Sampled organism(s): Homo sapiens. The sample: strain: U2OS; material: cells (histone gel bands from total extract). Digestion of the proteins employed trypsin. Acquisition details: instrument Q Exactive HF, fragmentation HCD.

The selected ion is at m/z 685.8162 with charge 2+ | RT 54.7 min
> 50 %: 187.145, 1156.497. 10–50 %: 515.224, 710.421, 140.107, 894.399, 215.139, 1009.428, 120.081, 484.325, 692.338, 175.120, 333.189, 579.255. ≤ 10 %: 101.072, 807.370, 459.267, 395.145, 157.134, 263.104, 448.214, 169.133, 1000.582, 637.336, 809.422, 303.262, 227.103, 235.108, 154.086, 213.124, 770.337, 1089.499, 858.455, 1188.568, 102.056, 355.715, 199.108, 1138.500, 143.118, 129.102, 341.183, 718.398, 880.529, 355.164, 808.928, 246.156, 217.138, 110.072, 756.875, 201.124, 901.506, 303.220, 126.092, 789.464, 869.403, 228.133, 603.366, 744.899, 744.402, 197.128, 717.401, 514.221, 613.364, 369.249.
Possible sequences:
- TIFDSDLMDSAR: very strong
Mods: none | Chemical formula: C57H91N15O22S | Error: -0.4 ppm | Intensity explained: 53%
Peak identities:
imm F	120.081
y1	175.120
a2	187.145
b2-H2O	197.128
b2	215.139
int FD-CO	235.108
y2	246.156
int FD	263.104
y3	333.189
y4	448.214
y5	579.255
y6	692.338
y7	807.370
y8	894.399
y9	1009.428
y10	1156.497